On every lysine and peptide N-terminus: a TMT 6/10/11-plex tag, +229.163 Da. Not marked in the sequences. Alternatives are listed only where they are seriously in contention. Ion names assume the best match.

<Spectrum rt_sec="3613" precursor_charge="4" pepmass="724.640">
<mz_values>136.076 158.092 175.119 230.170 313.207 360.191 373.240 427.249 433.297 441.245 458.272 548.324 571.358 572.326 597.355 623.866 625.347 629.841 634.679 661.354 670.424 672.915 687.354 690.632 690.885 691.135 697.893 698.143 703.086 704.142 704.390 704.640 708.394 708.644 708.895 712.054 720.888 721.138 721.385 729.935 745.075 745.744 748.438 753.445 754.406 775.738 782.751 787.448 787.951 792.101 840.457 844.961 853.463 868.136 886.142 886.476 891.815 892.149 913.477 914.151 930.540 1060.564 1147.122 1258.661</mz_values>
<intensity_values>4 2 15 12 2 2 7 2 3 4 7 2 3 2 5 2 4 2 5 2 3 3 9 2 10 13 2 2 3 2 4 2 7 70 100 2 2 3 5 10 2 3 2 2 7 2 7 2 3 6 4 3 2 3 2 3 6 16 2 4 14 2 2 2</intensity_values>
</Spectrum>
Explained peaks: imm(Y) 136.076, y1-NH3 158.092, y1 175.119, intact tag 230.170, b2-CH4SO 427.249, y4-NH3 441.245, y4 458.272, y5 571.358, b4-CH4SO 597.355, b4 661.354, y6 670.424, y10++ 672.915, precursor-CH4SO++++ 708.644, precursor-CH4SO++++ isotope 708.895, y11++ 729.935, y18+++ 745.744, b6-CH4SO 753.445, b17+++ 775.738, y12++ 787.448, y12++ isotope 787.951, y21+++ 840.457, y13++ 844.961, y8 930.540, b10-CH4SO 1258.661
Best hit: M[Oxidation]NLGVGAYRDDNGKPYVLPSVR - 99%
PTMs: oxidation on M1
Elemental formula: C122[13C]8H209N33[15N]2O37S
Monoisotopic mass: 2894.5478 Da
Protein: Aspartate aminotransferase, mitochondrial (GOT2, P08907)

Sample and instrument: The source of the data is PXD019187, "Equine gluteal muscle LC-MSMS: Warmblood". The sample under study is from Equus caballus. The sample: strain: Warmblood; material: gluteus medius muscle; mixed groups: myofibrillar myopathy and control horses in one TMT10 set; extract: RIPA buffer protein extract, tryptic peptides. The proteins were cleaved with trypsin. Instrument of acquisition: Q Exactive HF.